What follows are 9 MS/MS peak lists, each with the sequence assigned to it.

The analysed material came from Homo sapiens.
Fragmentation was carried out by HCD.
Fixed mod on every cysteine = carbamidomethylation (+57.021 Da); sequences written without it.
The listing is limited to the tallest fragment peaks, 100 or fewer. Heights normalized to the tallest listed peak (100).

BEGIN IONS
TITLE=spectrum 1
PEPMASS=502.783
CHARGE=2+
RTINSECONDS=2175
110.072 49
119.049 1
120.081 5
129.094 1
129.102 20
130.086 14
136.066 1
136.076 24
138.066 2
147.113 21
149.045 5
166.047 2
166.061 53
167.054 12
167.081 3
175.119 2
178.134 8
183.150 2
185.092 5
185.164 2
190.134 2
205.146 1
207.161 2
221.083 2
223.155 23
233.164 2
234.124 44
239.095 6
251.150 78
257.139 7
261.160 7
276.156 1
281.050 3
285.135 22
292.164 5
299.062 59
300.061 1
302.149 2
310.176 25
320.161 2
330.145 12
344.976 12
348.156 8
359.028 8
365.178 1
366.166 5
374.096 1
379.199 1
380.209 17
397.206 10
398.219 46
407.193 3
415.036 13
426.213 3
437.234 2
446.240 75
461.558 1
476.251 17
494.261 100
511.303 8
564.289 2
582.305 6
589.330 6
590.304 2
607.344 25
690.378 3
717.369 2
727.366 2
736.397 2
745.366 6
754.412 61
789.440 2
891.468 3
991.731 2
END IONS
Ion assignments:
494.261 y4
251.150 b2
446.240 y7 2+
754.412 y6
110.072 imm. H
398.219 b3
310.176 y2
607.344 y5
136.076 imm. Y
223.155 a2
285.135 internal-HF
147.113 y1
129.102 y1-H2O
380.209 b3-H2O
476.251 y4-H2O
130.086 y1-NH3
330.145 internal-PSY-H2O
397.206 y3
511.303 b4
348.156 internal-PSY
257.139 internal-HF-CO
261.160 internal-FL
589.330 y5-H2O
185.092 internal-PS
292.164 y2-H2O
120.081 imm. F
891.468 y7
167.081 internal-PS-H2O
437.234 y7-H2O 2+
233.164 internal-FL-CO
736.397 y6-H2O
379.199 y3-H2O
Interpretation: IHFLPSYK
Confidence in the match: confident

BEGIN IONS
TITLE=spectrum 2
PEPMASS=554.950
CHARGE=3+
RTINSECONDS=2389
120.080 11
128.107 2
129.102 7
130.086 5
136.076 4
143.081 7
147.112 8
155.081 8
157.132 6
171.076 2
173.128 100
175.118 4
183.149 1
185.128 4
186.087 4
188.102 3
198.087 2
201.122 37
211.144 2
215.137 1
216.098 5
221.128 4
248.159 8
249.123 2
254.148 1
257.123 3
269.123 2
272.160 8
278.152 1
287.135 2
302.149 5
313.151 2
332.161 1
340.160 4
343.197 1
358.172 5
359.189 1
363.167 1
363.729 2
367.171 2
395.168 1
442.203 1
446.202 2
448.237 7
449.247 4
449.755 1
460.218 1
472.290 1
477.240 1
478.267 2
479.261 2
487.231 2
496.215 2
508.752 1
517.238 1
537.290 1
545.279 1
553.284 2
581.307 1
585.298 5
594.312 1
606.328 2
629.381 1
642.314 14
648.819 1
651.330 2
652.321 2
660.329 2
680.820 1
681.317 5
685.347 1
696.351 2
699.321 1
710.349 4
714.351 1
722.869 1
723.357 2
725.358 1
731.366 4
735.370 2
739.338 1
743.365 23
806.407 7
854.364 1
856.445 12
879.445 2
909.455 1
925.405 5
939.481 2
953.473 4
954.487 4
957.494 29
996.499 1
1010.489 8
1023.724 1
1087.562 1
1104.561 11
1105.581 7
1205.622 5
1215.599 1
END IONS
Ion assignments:
173.128 a2
201.122 b2
957.494 y9
743.365 y7
642.314 y6
856.445 y8
1104.561 y10
120.080 imm. F
147.112 y1
272.160 b3
248.159 y2
806.407 b8
129.102 y1-H2O
143.081 internal-AA
448.237 y4
157.132 internal-LA-CO
358.172 internal-AANT
1205.622 y11
130.086 y1-NH3
585.298 y5
216.098 internal-NT
186.087 internal-AN
221.128 internal-TF-CO
185.128 internal-LA
731.366 y14 2+
188.102 internal-NT-CO
257.123 internal-AAN
269.123 internal-ANT-H2O
660.329 y12 2+
249.123 internal-TF
939.481 y9-H2O
198.087 internal-NT-H2O
651.330 y12-H2O 2+
367.171 internal-TGHA
287.135 internal-ANT
313.151 y6-NH3 2+
363.167 internal-NTF
215.137 internal-TI
725.358 y7-H2O
254.148 b3-H2O
395.168 internal-GHAE
359.189 y3-H2O
343.197 b4
Interpretation: SLAANTFTITGHAETK via the M+1 peak
Confidence in the match: probable

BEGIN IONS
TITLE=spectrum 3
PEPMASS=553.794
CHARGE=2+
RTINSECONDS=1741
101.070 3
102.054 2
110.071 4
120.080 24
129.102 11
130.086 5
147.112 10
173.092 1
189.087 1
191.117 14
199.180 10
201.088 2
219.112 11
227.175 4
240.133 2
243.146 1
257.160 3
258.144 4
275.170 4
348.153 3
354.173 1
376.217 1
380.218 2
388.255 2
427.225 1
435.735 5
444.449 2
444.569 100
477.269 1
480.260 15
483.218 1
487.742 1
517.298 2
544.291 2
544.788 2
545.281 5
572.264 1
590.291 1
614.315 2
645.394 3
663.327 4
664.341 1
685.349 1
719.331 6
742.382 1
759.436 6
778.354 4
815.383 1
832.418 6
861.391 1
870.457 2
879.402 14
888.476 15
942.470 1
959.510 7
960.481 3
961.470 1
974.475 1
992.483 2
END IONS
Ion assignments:
120.080 imm. F
480.260 y8 2+
888.476 y7
191.117 a2
219.112 b2
129.102 y1-H2O
147.112 y1
959.510 y8
759.436 y6
719.331 b6
832.418 b7
545.281 p-NH3 2+
435.735 y7-H2O 2+
130.086 y1-NH3
275.170 y2
258.144 y2-NH3
960.481 b8
645.394 y5
101.070 imm. Q
257.160 y2-H2O
348.153 b3
388.255 y3
544.788 p-H2O 2+
517.298 y4
870.457 y7-H2O
102.054 imm. E
201.088 internal-AE
380.218 y6 2+
815.383 b7-NH3
243.146 internal-NK
173.092 internal-AE-CO
942.470 b8-H2O
590.291 b5
Interpretation: FAENKEIQK
Confidence in the match: confident

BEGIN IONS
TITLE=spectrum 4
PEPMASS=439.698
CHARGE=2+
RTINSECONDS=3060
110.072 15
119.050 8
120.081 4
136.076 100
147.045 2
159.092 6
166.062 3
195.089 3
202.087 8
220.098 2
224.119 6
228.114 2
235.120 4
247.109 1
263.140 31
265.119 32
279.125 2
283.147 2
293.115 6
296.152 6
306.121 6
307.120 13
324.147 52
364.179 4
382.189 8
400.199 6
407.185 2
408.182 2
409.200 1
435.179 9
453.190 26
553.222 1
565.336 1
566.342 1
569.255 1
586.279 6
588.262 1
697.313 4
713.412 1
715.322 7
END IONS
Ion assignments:
136.076 imm. Y
324.147 internal-WH
265.119 a2
263.140 y2
453.190 internal-EWH
110.072 imm. H
435.179 internal-EWH-H2O
382.189 y3-H2O
715.322 y5
400.199 y3
586.279 y4
159.092 imm. W
293.115 b2
296.152 internal-WH-CO
697.313 y5-H2O
235.120 internal-HP
120.081 imm. F
Interpretation: YEWHPF
Confidence in the match: probable

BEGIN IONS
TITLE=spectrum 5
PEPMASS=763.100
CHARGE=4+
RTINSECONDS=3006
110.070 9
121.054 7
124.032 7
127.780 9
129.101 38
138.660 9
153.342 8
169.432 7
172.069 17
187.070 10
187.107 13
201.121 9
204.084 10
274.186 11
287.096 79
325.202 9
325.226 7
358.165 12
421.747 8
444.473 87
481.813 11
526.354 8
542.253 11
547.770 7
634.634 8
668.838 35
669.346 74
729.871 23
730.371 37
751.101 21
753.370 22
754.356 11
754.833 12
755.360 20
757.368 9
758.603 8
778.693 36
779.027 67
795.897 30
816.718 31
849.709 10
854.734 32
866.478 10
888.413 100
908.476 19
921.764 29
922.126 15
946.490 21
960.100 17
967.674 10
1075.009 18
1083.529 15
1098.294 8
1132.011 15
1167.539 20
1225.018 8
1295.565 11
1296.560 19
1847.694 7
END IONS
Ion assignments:
888.413 y24 3+
287.096 b3
779.027 y21 3+ isotope
778.693 y21 3+
854.734 y23 3+
795.897 y14 2+
1167.539 y21 2+
908.476 y16 2+
172.069 b2
1083.529 y9
1132.011 y20 2+
274.186 y2
110.070 imm. H
758.603 p-NH3 4+
Interpretation: GNDVTDIADDGCPKPPEIAHGYVEHSVR via the M+1 peak
Confidence in the match: probable

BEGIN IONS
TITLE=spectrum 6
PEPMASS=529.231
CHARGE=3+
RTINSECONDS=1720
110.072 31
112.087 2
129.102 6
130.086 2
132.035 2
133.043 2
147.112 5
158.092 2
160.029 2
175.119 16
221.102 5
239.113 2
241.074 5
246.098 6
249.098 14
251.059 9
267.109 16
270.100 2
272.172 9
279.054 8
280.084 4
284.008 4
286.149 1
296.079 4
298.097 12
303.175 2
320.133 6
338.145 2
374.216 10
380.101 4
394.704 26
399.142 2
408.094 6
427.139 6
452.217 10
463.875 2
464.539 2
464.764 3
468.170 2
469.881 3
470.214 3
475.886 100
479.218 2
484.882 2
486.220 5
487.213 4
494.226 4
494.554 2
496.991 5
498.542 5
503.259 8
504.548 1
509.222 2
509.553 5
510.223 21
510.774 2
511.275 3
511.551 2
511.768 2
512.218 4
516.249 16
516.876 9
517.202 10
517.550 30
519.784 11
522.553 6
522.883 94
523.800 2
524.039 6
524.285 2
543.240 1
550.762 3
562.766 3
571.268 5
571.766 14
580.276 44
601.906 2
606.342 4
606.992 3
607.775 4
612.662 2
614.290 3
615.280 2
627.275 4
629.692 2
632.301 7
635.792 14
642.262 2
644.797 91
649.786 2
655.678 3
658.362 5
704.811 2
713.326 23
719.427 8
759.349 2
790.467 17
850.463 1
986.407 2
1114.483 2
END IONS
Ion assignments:
475.886 y11 3+
644.797 y10 2+
580.276 y9 2+
110.072 imm. H
394.704 y6 2+
713.326 y11 2+
516.249 y8 2+
175.119 y1
635.792 y10-H2O 2+
571.766 y9-NH3 2+
298.097 b2
452.217 y7 2+
374.216 y3
503.259 y4
632.301 y5
427.139 b3
571.268 y9-H2O 2+
280.084 b2-H2O
614.290 y5-H2O
133.043 a1
158.092 y1-NH3
270.100 a2
112.087 imm. R-NH3
303.175 y2
704.811 y11-NH3 2+
642.262 b10 2+
399.142 a3
286.149 y2-NH3
Interpretation: CHEQQDREEAQR
Confidence in the match: confident

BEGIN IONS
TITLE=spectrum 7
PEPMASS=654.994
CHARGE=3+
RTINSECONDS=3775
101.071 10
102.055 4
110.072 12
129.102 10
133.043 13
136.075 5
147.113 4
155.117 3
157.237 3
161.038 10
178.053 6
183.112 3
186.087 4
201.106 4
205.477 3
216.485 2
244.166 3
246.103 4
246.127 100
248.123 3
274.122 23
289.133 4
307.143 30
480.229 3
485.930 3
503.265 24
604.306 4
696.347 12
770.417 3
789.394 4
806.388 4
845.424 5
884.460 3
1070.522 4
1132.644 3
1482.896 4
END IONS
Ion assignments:
246.127 a2
307.143 y2
503.265 y4
274.122 b2
133.043 a1
696.347 y12 2+
110.072 imm. H
129.102 y1-H2O
101.071 imm. Q
845.424 y15 2+
289.133 y2-H2O
604.306 y10 2+
147.113 y1
186.087 internal-GQ
770.417 y7
884.460 y8
Interpretation: CILGQPSHWNGPLPVCK
Confidence in the match: confident

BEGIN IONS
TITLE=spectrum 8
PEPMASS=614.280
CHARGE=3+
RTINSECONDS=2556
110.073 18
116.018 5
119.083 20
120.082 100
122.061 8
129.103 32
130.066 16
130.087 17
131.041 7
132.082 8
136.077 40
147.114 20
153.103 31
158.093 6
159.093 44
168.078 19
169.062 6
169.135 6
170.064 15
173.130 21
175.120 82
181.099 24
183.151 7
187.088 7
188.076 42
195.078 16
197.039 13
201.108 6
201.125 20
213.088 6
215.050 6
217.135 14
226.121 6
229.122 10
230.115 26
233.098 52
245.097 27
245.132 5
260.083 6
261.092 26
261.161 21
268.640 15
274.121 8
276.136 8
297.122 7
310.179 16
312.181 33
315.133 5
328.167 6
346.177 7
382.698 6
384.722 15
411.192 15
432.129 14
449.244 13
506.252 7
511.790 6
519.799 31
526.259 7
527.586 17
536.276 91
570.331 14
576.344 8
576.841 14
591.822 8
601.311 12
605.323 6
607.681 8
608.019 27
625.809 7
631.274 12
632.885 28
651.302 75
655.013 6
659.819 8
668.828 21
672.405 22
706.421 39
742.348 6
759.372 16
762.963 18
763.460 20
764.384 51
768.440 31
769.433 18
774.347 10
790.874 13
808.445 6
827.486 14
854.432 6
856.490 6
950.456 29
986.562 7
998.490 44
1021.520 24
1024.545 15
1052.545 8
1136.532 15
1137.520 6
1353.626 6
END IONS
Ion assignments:
536.276 y4
175.120 y1
651.302 y5
233.098 a2
764.384 y6
159.093 imm. W
312.181 y2
261.092 b2
668.828 y11 2+
110.073 imm. H
527.586 y13 3+
1136.532 y9
268.640 y4 2+
790.874 y13 2+
449.244 y3
659.819 y11-H2O 2+
158.093 y1-NH3
382.698 y6 2+
742.348 y12 2+
Interpretation: MEPM(ox)SLDAWLDSHHR
Confidence in the match: confident

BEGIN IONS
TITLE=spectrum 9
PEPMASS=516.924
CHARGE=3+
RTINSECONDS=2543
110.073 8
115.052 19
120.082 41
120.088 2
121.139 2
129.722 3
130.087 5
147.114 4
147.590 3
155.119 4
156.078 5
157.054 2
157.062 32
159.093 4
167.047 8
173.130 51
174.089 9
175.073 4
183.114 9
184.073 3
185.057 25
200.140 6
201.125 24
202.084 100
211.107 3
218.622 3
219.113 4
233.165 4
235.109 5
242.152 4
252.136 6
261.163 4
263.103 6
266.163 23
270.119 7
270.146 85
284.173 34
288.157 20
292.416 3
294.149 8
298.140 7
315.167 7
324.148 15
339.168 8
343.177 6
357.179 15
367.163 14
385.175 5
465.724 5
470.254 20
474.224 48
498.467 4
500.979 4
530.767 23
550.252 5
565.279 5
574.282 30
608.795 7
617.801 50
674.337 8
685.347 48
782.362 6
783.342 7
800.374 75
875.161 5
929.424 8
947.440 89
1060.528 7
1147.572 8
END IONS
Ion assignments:
202.084 b2
947.440 y7
270.146 internal-LSS-H2O
800.374 y6
173.130 internal-LS-CO
617.801 y10 2+
474.224 y7 2+
685.347 y5
120.082 imm. F
284.173 y2
157.062 internal-SS-H2O
574.282 y9 2+
185.057 b2-NH3
201.125 internal-LS
530.767 y8 2+
266.163 y2-H2O
470.254 y3
288.157 internal-LSS
324.148 internal-WH
174.089 a2
183.114 internal-LS-H2O
674.337 y11 2+
110.073 imm. H
1147.572 y9
929.424 y7-H2O
298.140 b3-NH3
315.167 b3
1060.528 y8
608.795 y10-H2O 2+
783.342 y6-NH3
782.362 y6-H2O
263.103 internal-FD
343.177 y5 2+
235.109 internal-FD-CO
385.175 b4-NH3
565.279 y9-H2O 2+
130.087 y1-NH3
147.114 y1
159.093 imm. W
261.163 internal-LF
233.165 internal-LF-CO
175.073 internal-SS
184.073 b2-H2O
Interpretation: SNLSSLFDSQWHK
Confidence in the match: confident